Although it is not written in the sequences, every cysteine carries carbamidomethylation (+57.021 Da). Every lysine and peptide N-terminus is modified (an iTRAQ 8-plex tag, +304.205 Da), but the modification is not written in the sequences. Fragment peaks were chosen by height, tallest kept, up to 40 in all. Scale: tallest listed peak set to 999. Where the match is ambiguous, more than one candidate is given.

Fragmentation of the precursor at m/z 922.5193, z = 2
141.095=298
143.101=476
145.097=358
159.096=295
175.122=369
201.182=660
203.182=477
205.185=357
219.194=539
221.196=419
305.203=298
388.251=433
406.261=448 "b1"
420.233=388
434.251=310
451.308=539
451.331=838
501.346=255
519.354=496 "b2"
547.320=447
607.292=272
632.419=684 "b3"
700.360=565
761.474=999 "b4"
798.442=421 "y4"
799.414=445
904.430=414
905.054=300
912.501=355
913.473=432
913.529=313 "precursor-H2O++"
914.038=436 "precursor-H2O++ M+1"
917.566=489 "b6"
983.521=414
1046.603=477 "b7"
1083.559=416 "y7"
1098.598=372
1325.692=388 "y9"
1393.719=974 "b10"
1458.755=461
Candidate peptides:
#1 TLLEGVEMTDK - 0.99
Modifications: only the fixed ones; Molecular formula: C66[13C]14H138N18[15N]2O26S; Theoretical neutral mass: 1843.0222 Da; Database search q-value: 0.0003; Residues whose order the peaks leave open: G5-V6, M8-D10

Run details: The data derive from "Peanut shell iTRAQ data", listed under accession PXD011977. This one is from Arachis hypogaea. Experimental condition: run type: fraction series; material: shell; extract: high-pH reversed-phase peptide fraction; itraq channels: mixed treatment conditions. The proteins were cleaved with trypsin. Mass spectrometer used: TripleTOF 5600.